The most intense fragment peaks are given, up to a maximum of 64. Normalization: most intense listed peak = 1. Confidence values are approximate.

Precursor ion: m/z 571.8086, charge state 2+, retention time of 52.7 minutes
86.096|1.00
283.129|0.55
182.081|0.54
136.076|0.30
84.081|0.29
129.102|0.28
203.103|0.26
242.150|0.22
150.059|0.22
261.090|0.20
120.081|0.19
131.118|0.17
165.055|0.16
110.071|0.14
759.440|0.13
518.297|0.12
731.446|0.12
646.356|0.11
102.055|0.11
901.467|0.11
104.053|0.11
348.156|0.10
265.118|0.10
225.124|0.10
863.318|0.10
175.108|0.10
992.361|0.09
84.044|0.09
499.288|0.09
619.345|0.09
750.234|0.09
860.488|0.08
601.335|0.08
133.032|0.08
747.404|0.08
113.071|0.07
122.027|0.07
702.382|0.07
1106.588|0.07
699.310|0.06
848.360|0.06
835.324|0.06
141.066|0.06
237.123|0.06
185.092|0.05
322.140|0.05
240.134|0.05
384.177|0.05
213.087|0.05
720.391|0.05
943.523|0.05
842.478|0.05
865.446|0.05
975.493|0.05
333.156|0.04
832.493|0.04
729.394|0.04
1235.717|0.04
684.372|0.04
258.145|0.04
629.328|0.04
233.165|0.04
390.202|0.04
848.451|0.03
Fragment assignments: 84.044 is Imm-E-18, 84.081 is Imm-K-17, 86.096 is Imm-L/I, 102.055 is Imm-E, 120.081 is Imm-F, 136.076 is Imm-Y, 175.108 is TT-28 internal, 182.081 is y1, 185.092 is TT-18 internal, 203.103 is TT internal, 225.124 is b2-17, 240.134 is KE-18 internal, 242.150 is b2, 258.145 is KE internal, 265.118 is y2-18, 283.129 is y2, 384.177 is y3, 390.202 is EFI internal, 499.288 is b4, 518.297 is KEFI internal, 629.328 is b5-17, 646.356 is b5, 731.446 is a6, 759.440 is b6, 832.493 is a7, 842.478 is b7-18, 860.488 is b7, 901.467 is y7, 943.523 is b8-18
Matches: {"LQKEFITTY": 0.99}
Elemental formula: C54H83N11O16
Precursor mass error: +0.6 ppm
Bond coverage: 6 of 8
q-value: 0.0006
Species: Homo sapiens
Residues the ladder does not order: L1-Q2, K3-E4

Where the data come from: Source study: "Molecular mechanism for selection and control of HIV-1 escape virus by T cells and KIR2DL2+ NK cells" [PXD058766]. Species in the dataset: Homo sapiens and Human immunodeficiency virus 1. The sample: strain: CD4.221-C*12:02; material: B lymphoblastoid cells; treatment: HIV-1 NL4-3 PolV472A infection; genotype: virus Pol V472A mutant; time: 3 days post infection; extract: HLA class I peptides (W6/32 immunoprecipitation); fraction: even fraction pool. The peptides were not produced by a protease digestion step. Instrument for these spectra: Q Exactive HF.